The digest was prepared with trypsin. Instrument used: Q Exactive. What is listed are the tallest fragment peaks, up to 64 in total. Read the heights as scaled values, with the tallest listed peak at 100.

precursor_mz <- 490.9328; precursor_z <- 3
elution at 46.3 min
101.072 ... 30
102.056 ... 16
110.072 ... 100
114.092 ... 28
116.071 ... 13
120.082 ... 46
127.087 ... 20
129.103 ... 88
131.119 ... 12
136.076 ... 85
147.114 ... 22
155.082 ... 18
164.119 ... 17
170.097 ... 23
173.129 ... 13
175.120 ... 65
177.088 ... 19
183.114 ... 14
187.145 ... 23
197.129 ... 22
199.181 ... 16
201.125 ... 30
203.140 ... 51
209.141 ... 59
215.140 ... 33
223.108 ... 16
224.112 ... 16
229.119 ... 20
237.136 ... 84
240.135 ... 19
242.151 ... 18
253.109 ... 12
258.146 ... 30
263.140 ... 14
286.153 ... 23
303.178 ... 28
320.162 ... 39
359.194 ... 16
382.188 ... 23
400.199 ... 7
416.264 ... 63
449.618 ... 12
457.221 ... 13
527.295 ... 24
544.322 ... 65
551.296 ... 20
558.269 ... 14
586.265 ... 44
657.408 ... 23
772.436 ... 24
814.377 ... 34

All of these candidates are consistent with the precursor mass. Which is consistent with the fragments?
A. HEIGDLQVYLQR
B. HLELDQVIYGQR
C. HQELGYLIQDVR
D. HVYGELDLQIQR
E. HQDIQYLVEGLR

D (HVYGELDLQIQR). Matched b and y ions stand at 3 for A, 2 for B, 1 for C, 11 for D and 1 for E.

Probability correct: 99%
Identified fragments:
  175.120 y1
  303.178 y2
  416.264 y3
  544.322 y4
  657.408 y5
  772.436 y6
  237.136 b2
  400.199 b3
  457.221 b4
  586.265 b5
  814.377 b7
  286.153 y2-NH3
  527.295 y4-NH3
  382.188 b3-H2O
  209.141 a2
  558.269 a5
  201.125 internal-LD-CO
  229.119 internal-LD
  242.151 internal-LQ
  263.140 internal-VY
  320.162 internal-VYG
  101.072 Imm-Q
  102.056 Imm-E
  110.072 Imm-H
  136.076 Imm-Y